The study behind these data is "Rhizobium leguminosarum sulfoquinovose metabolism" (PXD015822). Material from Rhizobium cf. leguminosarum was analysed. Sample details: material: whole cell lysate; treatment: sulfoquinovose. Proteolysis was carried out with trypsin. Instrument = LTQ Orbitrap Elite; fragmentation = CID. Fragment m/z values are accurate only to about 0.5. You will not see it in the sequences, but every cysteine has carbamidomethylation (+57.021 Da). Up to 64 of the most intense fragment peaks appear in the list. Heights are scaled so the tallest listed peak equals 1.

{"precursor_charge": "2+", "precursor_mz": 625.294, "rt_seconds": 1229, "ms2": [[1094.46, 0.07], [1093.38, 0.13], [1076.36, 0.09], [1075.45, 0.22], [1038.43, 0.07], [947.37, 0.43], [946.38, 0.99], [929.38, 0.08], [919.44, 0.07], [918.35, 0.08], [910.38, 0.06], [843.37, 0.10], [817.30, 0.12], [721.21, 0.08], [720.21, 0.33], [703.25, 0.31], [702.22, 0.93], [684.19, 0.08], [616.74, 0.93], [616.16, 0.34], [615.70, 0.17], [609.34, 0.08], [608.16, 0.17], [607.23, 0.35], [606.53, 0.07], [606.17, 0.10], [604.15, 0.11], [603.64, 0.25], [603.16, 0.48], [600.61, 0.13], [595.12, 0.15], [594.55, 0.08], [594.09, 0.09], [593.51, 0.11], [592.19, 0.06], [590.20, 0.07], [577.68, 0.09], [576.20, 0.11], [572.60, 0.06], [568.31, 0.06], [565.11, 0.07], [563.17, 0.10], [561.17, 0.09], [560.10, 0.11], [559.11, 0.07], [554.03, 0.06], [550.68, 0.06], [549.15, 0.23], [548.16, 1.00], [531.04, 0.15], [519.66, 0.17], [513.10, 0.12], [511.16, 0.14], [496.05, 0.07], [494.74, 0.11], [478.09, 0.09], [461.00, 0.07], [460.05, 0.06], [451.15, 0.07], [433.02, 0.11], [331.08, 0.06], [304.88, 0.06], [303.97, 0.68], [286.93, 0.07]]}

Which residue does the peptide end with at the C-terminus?
Residue: arginine (R).

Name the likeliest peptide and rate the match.
RFEDATPEER [near certain, 99%]

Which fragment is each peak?
303.97 y2 or b2; 433.02 y3 or b3; 513.10 y4-NH3; 548.16 b4; 549.15 b4 13C; 616.16 precursor-H2O^2+; 684.19 y6-H2O; 702.22 y6; 703.25 y6 13C; 720.21 b6; 721.21 b6 13C; 817.30 y7 or b7; 918.35 a8; 946.38 y8 or b8; 1075.45 b9; 1093.38 y9; 1094.46 y9 13C

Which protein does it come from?
ATP-binding cassette domain-containing protein (A4A59_32590, A0A154I9L2, Rhizobium leguminosarum), residues 681 to 690; the same sequence is also encoded elsewhere (other genes: 21).

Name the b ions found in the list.
b4, b6 and b9.

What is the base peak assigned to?
That's b4 at m/z 548.16, in other words the first 4 residues (RFED), charge 1+.